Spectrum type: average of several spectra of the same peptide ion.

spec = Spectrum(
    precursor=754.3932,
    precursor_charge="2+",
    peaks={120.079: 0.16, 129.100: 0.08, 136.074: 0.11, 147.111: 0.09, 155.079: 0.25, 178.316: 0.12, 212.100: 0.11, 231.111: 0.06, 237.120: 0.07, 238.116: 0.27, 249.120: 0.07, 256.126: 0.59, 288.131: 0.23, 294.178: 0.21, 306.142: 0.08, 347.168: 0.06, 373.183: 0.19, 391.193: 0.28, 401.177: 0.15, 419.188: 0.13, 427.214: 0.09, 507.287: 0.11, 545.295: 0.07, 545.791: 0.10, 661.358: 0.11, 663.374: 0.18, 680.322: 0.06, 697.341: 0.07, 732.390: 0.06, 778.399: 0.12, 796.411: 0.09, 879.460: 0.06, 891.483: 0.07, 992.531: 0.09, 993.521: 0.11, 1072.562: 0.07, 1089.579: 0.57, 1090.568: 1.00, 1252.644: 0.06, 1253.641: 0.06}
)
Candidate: PGTYPTLDGVNVFK
P(correct): 0.99
Modified residues: none | Formula: C70H106N16O21 | Calculated monoisotopic mass: 1506.7718 Da | Bond coverage: 10 of 13 | Source protein: Isoleucine--tRNA ligase (ileS, P00956) | Residues whose order the peaks leave open: P1-G2, G9-V10, N11-V12
Assignments: 120.079 (imm F); 129.100 (y(1)-H2O); 136.074 (imm Y); 147.111 (y(1)); 155.079 (b(2)); 238.116 (b(3)-H2O); 256.126 (b(3)); 294.178 (y(2)); 391.193 (a(4)); 401.177 (b(4)-H2O); 419.188 (b(4)); 427.214 (int(PTLD)); 507.287 (y(4)); 545.295 (y(10)²⁺); 663.374 (y(6)); 697.341 (y(13)-NH3²⁺); 778.399 (y(7)); 891.483 (y(8)); 992.531 (y(9)); 993.521 (y(9)+i); 1072.562 (y(10)-NH3); 1089.579 (y(10)); 1252.644 (y(11)); 1253.641 (y(11)+i)

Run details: The biological material was derived from Escherichia coli. Note that fragmentation was by HCD.